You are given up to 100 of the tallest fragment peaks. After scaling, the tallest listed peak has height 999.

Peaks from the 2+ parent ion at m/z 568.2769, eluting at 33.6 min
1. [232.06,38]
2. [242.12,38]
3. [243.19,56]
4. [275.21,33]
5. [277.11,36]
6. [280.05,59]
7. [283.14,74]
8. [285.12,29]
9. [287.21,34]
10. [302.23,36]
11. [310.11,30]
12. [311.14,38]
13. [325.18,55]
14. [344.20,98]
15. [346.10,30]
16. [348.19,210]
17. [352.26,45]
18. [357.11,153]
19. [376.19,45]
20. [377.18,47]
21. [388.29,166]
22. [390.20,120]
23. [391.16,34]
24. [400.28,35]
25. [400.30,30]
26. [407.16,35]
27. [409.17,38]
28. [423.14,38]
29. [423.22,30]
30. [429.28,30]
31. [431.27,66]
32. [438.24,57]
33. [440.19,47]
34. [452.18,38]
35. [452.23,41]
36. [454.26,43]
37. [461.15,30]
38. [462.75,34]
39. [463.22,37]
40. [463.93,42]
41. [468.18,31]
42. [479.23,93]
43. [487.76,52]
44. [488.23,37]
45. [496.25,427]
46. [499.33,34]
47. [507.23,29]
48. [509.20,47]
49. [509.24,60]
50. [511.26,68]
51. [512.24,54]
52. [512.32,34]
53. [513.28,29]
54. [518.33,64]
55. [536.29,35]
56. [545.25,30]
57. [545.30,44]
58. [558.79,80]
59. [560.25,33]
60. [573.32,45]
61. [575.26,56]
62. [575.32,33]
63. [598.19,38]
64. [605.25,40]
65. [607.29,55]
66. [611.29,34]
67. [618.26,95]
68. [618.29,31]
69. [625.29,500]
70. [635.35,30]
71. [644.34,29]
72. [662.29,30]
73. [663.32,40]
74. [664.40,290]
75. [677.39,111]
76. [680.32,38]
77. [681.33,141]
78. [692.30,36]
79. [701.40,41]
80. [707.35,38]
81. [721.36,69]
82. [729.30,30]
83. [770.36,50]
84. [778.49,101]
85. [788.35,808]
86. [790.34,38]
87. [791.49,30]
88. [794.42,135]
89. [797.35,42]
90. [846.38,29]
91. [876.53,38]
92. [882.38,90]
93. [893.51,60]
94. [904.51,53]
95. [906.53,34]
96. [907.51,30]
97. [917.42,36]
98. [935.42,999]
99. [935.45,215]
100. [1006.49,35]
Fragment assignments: {"FY-CO internal": 283.14, "FY internal": 311.14, "b3": 348.19, "FYE internal": 440.19, "y4-NH3": 479.23, "y4": 496.25, "y8-NH3^2": 509.24, "b4": 511.26, "y5-H2O": 607.29, "y5": 625.29, "y6-H2O": 770.36, "y6": 788.35, "y7-H2O": 917.42, "y7": 935.42}
Sequence: TVFYESFSR
Est. probability: 0.99
Modifications: none | Error: +4.1 ppm | Protein match: Cyclic-di-GMP phosphodiesterase, flagellum assembly factor TipF (tipF, A0A0H3C7P6) | Protein positions: 207-215 | Order not shown by the fragments: T1-V2, S6-R9

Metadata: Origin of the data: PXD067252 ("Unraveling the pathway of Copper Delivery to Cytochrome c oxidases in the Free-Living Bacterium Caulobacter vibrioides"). Source species: Caulobacter vibrioides NA1000. Sample details: strain: NA1000; material: whole cells. The sample was digested using trypsin. Source instrument: timsTOF Pro.